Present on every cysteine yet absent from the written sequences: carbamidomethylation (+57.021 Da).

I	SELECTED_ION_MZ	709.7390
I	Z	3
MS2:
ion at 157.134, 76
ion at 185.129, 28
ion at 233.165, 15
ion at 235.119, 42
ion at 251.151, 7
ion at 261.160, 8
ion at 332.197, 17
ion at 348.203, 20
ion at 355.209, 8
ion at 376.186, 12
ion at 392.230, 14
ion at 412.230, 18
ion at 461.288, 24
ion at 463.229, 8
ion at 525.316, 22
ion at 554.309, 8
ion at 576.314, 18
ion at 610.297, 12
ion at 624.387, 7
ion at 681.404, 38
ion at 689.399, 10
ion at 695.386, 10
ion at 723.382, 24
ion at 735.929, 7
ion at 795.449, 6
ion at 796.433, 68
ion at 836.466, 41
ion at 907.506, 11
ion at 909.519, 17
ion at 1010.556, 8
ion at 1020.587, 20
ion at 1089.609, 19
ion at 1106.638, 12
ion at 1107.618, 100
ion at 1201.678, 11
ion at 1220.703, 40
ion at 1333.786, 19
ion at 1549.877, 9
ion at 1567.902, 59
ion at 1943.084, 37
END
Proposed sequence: AIFLDPHLLPTLN[Deamidated]GVLGHAK
Assignment confidence: very strong, 99%
Not ruled out: nothing close
Modified residues: deamidation on N13 | Monoisotopic mass: 2126.1888 Da | Precursor error: +3.0 ppm | Intensity explained: 83% | Cleavages seen: 15 of 19 | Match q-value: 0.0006 | Protein: AMP-dependent synthetase/ligase domain-containing protein (SMACR_01764, A0A8S9A0U6) | Taxon: Sordaria macrospora | Precursor neutral mass: 2126.195 Da | Stretches of unproven order: A1-I2, L4-D5, H18-K20
Fragment annotation:
m/z 355.209: y3
m/z 412.230: y4
m/z 525.316: y5
m/z 624.387: y6
m/z 681.404: y7
m/z 796.433: y8
m/z 909.519: y9
m/z 1010.556: y10
m/z 1107.618: y11
m/z 554.309: y11(2+)
m/z 1220.703: y12
m/z 1333.786: y13
m/z 735.929: y14(2+)
m/z 1567.902: y15
m/z 1943.084: y18
m/z 185.129: b2
m/z 332.197: b3
m/z 907.506: b8
m/z 1020.587: b9
m/z 1089.609: y11-H2O
m/z 1549.877: y15-H2O
m/z 157.134: a2
m/z 233.165: IF-CO internal
m/z 235.119: PH internal
m/z 251.151: HL internal
m/z 261.160: IF internal
m/z 348.203: PHL internal
m/z 376.186: FLD internal
m/z 461.288: PHLL internal
m/z 463.229: LDPH internal

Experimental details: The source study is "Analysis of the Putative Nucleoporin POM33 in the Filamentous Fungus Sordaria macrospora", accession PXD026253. The sample was obtained from Sordaria macrospora. Sample details: material: mycelium; medium: biomalt maize medium (BMM), liquid; time: 3 days growth; extract: anti-TagRFP-T pulldown, in-gel tryptic digest. The proteins had been digested by trypsin. Instrument | Q Exactive HF. Charge deconvolution was applied to those fragments whose charge was readable.